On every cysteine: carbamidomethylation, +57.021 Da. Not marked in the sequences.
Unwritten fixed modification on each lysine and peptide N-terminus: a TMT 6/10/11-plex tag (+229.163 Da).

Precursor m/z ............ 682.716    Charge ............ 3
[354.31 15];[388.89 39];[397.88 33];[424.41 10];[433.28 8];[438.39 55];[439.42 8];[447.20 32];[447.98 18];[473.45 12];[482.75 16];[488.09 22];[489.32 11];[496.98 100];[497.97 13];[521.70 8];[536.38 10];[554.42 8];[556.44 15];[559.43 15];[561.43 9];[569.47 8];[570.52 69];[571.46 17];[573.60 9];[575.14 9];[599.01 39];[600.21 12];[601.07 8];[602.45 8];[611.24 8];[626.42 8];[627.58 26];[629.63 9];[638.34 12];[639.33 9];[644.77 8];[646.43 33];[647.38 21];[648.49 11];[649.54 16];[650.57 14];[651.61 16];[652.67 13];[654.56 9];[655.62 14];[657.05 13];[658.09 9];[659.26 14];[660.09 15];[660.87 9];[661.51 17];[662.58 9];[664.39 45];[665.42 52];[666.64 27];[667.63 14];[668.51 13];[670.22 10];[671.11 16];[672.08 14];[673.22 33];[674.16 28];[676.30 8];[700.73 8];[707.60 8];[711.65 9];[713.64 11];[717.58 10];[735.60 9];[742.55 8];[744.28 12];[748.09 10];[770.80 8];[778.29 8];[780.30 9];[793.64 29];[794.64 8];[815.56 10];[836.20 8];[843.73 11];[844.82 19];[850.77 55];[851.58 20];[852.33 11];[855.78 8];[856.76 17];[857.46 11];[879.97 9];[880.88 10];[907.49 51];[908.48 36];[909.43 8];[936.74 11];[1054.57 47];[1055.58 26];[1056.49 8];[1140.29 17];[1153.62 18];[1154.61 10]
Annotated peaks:
559.43 → y5
646.43 → y6
793.64 → y7
850.77 → y8
907.49 → y9
1054.57 → y10
1153.62 → y11
707.60 → b5
397.88 → b6++
447.20 → b7++
496.98 → b8++
599.01 → b10++
844.82 → b15++
879.97 → b16++
936.74 → b17++
570.52 → b4 or b9++
851.58 → y8 isotope
908.48 → y9 isotope
1055.58 → y10 isotope
1154.61 → y11 isotope
Leading candidate: IGAVHSVVFGGFSAEALR [high]
Modifications: only the fixed ones; Molecular formula: C91[13C]4H149N24[15N]O25; Calculated monoisotopic mass: 2045.1261 Da; Intensity explained: 37%; Protein's organism: Synechococcus elongatus; Observed mass: 2045.126 Da

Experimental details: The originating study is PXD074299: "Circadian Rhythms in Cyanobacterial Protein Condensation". The analysed material came from Synechococcus elongatus PCC 7942 = FACHB-805. Proteolytic enzyme: trypsin. Spectra were acquired by CID fragmentation; the instrument was Orbitrap Fusion Lumos. Fragment tolerance: 0.5 m/z.